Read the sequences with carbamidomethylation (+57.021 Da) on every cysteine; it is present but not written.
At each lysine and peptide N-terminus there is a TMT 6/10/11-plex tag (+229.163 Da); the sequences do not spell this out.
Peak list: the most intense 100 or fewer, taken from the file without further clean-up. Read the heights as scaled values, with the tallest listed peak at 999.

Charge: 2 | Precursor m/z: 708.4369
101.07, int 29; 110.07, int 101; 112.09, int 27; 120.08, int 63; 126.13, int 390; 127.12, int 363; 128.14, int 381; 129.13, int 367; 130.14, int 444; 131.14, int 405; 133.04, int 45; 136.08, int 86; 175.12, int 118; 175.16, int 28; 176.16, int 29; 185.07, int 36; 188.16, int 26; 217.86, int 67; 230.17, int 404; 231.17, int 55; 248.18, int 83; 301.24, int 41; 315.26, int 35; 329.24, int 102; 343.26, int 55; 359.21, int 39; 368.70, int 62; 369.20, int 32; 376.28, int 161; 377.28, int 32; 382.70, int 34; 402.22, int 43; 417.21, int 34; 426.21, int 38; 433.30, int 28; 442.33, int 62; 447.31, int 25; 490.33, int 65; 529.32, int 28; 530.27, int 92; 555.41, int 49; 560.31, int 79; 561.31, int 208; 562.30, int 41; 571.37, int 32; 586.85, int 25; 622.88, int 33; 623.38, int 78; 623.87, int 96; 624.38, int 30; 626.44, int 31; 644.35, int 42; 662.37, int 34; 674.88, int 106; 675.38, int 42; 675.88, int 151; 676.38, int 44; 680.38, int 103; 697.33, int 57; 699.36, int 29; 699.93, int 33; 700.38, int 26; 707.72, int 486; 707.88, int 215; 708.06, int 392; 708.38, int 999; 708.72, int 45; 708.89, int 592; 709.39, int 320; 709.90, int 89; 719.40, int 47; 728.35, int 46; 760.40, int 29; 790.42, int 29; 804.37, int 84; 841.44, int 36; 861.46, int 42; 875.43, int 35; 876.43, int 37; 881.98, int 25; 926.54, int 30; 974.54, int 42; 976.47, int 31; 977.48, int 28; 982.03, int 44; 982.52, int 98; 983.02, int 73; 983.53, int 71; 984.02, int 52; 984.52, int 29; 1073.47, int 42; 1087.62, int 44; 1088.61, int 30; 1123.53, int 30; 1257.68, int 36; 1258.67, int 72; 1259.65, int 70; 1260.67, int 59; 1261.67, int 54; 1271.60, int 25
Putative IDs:
  VILAQGDNK, fairly confident, 90%
Modified residues: only the fixed ones | Precursor mass error: +3.0 ppm | Bond coverage: 7 of 8 | Organism: Rattus norvegicus | Residues the ladder does not order: G6-D7
Matched peaks:
376.28,y1
662.37,y4
790.42,y5
861.46,y6
974.54,y7
1087.62,y8
329.24,b1
442.33,b2
555.41,b3
626.44,b4
926.54,b7
644.35,y4-H2O
301.24,a1
699.93,prec-NH3 2+
101.07,immonium Q
230.17,tag ion
126.13,reporter ion
127.12,reporter ion
128.14,reporter ion
129.13,reporter ion
130.14,reporter ion
131.14,reporter ion
231.17,tag ion iso1
377.28,y1 iso1

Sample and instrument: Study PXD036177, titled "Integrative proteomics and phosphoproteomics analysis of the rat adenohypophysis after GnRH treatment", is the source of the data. The biological source of the sample is Rattus norvegicus. Sample conditions: material: adenohypophysis; multiplexed conditions: negative control and GnRH (gonadorelin) treated. Protein digestion was performed with trypsin. Acquisition details: instrument Q Exactive HF, fragmentation HCD.